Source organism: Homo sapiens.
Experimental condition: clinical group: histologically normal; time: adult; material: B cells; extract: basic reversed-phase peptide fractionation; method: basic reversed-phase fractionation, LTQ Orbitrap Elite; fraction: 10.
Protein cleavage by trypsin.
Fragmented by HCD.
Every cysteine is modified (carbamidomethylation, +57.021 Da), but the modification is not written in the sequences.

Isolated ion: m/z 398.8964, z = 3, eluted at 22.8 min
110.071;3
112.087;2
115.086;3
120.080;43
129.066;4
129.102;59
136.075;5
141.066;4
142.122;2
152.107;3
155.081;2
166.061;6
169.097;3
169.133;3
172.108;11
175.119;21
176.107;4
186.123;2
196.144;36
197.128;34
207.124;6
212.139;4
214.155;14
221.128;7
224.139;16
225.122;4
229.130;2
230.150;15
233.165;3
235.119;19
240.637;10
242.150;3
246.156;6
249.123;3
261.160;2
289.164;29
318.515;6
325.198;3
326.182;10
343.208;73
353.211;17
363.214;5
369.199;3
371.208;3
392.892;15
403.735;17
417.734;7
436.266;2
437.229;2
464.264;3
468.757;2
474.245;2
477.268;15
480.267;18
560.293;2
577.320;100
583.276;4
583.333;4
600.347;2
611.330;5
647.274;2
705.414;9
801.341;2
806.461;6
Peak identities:
* 175.12 = y1 +R
* 246.16 = y2 +A
* 343.21 = y3 +P
* 172.11 = y3(2+)
* 480.27 = y4 +H
* 240.64 = y4(2+)
* 577.32 = y5 +P
* 289.16 = y5(2+)
* 705.41 = y6 +K
* 353.21 = y6(2+)
* 806.46 = y7 +T
* 403.74 = y7(2+)
* 477.27 = y8(2+) +F
* 318.52 = y8(3+)
* 242.15 = b2 +QL
* 229.13 = y2-17
* 325.20 = y3-18
* 326.18 = y3-17
* 560.29 = y5-17
* 468.76 = y8-17(2+)
* 224.14 = b2-18
* 225.12 = b2-17
* 371.21 = b3-18
* 600.35 = b5-18
* 417.73 = b7-18(2+)
* 214.16 = a2
* 392.89 = precursor-18(3+)
* 169.10 = int PA
* 207.12 = int PH-28
* 212.14 = int TK-18
* 221.13 = int FT-28
* 230.15 = int TK
* 233.17 = int LF-28
* 235.12 = int PH
* 249.12 = int FT
* 261.16 = int LF
* 363.21 = int KPH
* 464.26 = int TKPH
* 110.07 = Imm-H
* 112.09 = Imm-R-17
* 120.08 = Imm-F
Putative peptide: QLFTKPHPAR
Certainty: confident, 99%
Formula: C55H87N17O13; Calculated mass: 1193.6669 Da; Mass error: +0.4 ppm; Matched intensity: 73%; From protein: WD repeat- and FYVE domain-containing protein 4 (WDFY4, Q6ZS81); Residues: 2812-2821; Species: Homo sapiens